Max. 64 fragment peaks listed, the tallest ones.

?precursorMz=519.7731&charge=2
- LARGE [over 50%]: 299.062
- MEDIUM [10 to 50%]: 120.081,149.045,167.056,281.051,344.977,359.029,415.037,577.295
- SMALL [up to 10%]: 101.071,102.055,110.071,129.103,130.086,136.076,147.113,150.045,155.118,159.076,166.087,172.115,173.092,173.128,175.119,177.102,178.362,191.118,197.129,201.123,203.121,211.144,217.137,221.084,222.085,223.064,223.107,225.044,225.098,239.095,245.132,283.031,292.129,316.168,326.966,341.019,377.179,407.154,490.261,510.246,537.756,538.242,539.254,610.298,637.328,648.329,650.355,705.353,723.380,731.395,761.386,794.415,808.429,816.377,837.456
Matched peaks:
* 175.119 = y1 +R
* 539.254 = y4 +NYS
* 610.298 = y5 +A
* 723.380 = y6 +I
* 794.415 = y7 +A
* 245.132 = b2 +ML
* 316.168 = b3 +A
* 217.137 = a2
* 136.076 = imm(Y)
Proposed peptide: MLAIANYSR
Match confidence: good, 90%
Not ruled out: none found
Molecular formula: C45H75N13O13S
Matched intensity: 9%
Backbone bonds with an ion: 5 of 8
Protein: D-amino acid dehydrogenase (dadA, Q9KTV1)
Location: 109-117
Protein's organism: Vibrio cholerae
Order not shown by the fragments: M1-L2, N6-S8

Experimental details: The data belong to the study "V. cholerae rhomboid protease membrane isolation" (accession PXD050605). The specimen is from Vibrio cholerae O1 biovar El Tor str. N16961. The sample: strain: N16961; material: membrane fraction; fraction: gel band 10. Digestion: trypsin. The peptides were measured on Orbitrap Fusion Lumos.